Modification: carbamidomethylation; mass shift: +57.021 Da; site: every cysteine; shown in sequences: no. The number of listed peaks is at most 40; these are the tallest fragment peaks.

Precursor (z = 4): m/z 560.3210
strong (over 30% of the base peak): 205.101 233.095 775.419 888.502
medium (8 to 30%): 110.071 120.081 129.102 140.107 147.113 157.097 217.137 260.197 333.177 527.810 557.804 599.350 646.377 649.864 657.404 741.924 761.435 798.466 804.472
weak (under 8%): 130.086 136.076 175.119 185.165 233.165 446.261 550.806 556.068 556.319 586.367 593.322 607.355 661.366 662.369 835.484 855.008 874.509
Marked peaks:
110.071: Imm-H
129.102: y1-H2O+
130.086: y1-NH3+
136.076: Imm-Y
147.113: y1+
556.068: p-NH3++++
556.319: p-NH3++++ isotope
557.804: y8++
593.322: y9++
649.864: y10++
741.924: y11++
798.466: y12++
855.008: y13++
Peptide matches: {"QTATQLLK[Propionyl]LAHK[Propionyl]YRPETK": "40%"}
Observed mass: 2237.255 Da

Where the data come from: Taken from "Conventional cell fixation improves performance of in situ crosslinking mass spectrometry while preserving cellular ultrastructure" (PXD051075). The study covers Escherichia coli and Homo sapiens. Proteins were digested with trypsin. Spectra were recorded on Orbitrap Eclipse using HCD fragmentation.